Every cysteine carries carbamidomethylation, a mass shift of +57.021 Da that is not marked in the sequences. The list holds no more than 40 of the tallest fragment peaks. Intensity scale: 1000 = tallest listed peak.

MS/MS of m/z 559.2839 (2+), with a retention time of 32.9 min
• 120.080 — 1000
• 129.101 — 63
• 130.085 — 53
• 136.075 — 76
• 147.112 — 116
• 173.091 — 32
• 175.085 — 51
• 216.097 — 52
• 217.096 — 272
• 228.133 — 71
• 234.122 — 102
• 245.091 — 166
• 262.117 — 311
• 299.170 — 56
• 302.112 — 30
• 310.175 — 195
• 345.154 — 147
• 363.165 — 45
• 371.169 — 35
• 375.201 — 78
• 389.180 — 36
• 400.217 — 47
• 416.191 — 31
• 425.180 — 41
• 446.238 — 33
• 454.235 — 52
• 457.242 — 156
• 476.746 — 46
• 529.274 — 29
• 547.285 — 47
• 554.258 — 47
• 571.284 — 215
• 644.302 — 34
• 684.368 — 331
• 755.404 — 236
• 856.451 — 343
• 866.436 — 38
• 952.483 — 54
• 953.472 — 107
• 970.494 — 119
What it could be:
* FNTALNFYK (almost certain, 99%)
Chemical formula: C54H76N12O14
Error: -6.4 ppm
Share of listed intensity explained: 90%
Taxon: Flavobacterium johnsoniae
Precursor neutral mass: 1116.553 Da
Peak labels:
• 120.080 — 1000 (immonium F)
• 129.101 — 63 (y1-H2O)
• 130.085 — 53 (y1-NH3)
• 136.075 — 76 (immonium Y)
• 147.112 — 116 (y1)
• 173.091 — 32 (int TA)
• 175.085 — 51 (none)
• 216.097 — 52 (int NT)
• 217.096 — 272 (none)
• 228.133 — 71 (int LN)
• 234.122 — 102 (a2)
• 245.091 — 166 (b2-NH3)
• 262.117 — 311 (b2)
• 299.170 — 56 (int ALN)
• 302.112 — 30 (none)
• 310.175 — 195 (y2)
• 345.154 — 147 (b3-H2O)
• 363.165 — 45 (b3)
• 371.169 — 35 (none)
• 375.201 — 78 (int LNF)
• 389.180 — 36 (none)
• 400.217 — 47 (int NTAL)
• 416.191 — 31 (b4-H2O)
• 425.180 — 41 (int NFY)
• 446.238 — 33 (int ALNF)
• 454.235 — 52 (none)
• 457.242 — 156 (y3)
• 476.746 — 46 (y8-H2O++)
• 529.274 — 29 (b5-H2O)
• 547.285 — 47 (b5)
• 554.258 — 47 (y4-NH3)
• 571.284 — 215 (y4)
• 644.302 — 34 (b6-NH3)
• 684.368 — 331 (y5)
• 755.404 — 236 (y6)
• 856.451 — 343 (y7)
• 866.436 — 38 (none)
• 952.483 — 54 (y8-H2O)
• 953.472 — 107 (y8-NH3)
• 970.494 — 119 (y8)

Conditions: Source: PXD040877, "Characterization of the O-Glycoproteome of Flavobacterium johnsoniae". Sample species: Flavobacterium johnsoniae UW101. Experimental condition: strain: UW101; material: soluble fraction; extract: SDS-PAGE gel bands, trypsin digest. The digest was prepared with trypsin. Spectrometer: Orbitrap Fusion Lumos.